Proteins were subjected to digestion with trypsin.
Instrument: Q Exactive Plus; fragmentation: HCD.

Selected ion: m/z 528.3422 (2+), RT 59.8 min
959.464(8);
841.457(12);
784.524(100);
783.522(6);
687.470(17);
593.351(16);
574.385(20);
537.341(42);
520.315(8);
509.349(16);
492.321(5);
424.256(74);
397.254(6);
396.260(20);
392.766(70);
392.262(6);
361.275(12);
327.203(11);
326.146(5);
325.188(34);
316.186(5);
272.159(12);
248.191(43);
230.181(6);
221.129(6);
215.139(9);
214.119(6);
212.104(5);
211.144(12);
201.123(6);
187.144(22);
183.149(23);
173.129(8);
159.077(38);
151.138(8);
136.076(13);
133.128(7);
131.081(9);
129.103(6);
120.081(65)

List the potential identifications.
1. TGIPLNVLPK[Label:2H(4)] 99%

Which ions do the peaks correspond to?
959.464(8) ?;
841.457(12) ?;
784.524(100) y7+;
783.522(6) ?;
687.470(17) y6+;
593.351(16) ?;
574.385(20) y5+;
537.341(42) PLNVL internal;
520.315(8) ?;
509.349(16) ?;
492.321(5) ?;
424.256(74) PLNV internal;
397.254(6) ?;
396.260(20) ?;
392.766(70) y7++;
392.262(6) ?;
361.275(12) y3+;
327.203(11) LNV internal;
326.146(5) ?;
325.188(34) PLN internal;
316.186(5) ?;
272.159(12) b3+;
248.191(43) y2+;
230.181(6) y2-H2O+;
221.129(6) ?;
215.139(9) ?;
214.119(6) NV internal;
212.104(5) ?;
211.144(12) IP internal;
201.123(6) ?;
187.144(22) ?;
183.149(23) IP-CO internal;
173.129(8) ?;
159.077(38) b2+;
151.138(8) y1+;
136.076(13) ?;
133.128(7) y1-H2O+;
131.081(9) a2+;
129.103(6) ?;
120.081(65) ?

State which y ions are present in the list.
y1, y2, y3, y5, y6 and y7.

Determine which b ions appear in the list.
b2 and b3.